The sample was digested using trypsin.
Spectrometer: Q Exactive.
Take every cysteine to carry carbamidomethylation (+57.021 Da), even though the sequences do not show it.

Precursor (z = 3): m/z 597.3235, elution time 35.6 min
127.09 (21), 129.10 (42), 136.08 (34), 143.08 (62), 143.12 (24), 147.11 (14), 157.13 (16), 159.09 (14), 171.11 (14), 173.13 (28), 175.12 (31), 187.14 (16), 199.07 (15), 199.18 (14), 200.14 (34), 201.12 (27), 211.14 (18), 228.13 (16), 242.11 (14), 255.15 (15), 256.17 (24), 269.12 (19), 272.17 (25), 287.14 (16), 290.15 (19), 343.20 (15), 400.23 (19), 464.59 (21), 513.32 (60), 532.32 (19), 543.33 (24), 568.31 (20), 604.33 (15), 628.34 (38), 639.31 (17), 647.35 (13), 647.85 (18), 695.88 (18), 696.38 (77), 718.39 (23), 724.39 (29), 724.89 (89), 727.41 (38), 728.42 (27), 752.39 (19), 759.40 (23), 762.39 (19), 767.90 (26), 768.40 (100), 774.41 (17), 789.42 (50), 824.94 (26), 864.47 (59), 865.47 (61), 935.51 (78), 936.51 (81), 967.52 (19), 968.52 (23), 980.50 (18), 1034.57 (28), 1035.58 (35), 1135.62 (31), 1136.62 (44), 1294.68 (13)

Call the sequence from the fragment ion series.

At charge 3+, a precursor m/z of 597.3235 gives a neutral mass of 1788.949 Da.

We read the y series from the C-terminus, starting from water plus a proton (19.018):
y1 175.12: +156.10 = R
y2 272.17: +97.05 = P
y? 400.23: +128.06 = a gap that fits Q, or A + G (order open)
y? 513.32: +113.09 = L/I
y? 628.34: +115.02 = D
y? 727.41: +99.07 = V
y? 864.47: +137.06 = H
y? 935.51: +71.04 = A
y? 1034.57: +99.06 = V
y? 1135.62: +101.05 = T
Beyond the last y ion, up to the whole peptide (MH+): 654.34 = residues left unassigned

b ions read from the N-terminal end; the starting point is a proton (1.007):
b2 143.08: +142.07 = maybe A + A
b3 256.17: +113.09 = L/I
b4 343.20: +87.03 = S

The complement of y 1135.62 lies 312.14 from b 343.20: residues left unassigned

Together the steps give <142.07>LS<312.14>TVAHVDL<128.06>PR, with each open stretch written as its mass. Any L could be I.

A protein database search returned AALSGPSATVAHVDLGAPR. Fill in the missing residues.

142.07 Da is AA, whose residues add up to 142.074.
312.14 Da is GPSA, whose residues add up to 312.143.
128.06 Da is GA, whose residues add up to 128.059.
Calculated mass 1788.948 Da; observed 1788.949 Da.

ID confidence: very high
Identified fragments: y1+ at 175.12, y2+ at 272.17, y4+ at 400.23, y5+ at 513.32, y6+ at 628.34, y7+ at 727.41, y8+ at 864.47, y9+ at 935.51, y10+ at 1034.57, y11+ at 1135.62, y11++ at 568.31, y13++ at 647.35, y16++ at 767.90, b2+ at 143.08, b3+ at 256.17, b4+ at 343.20, b15++ at 695.88, b16++ at 724.39, y2-NH3+ at 255.15, y16-NH3++ at 759.40, int(SGP) at 242.11, y13++ isotope at 647.85, y8+ isotope at 865.47, y9+ isotope at 936.51, y10+ isotope at 1035.58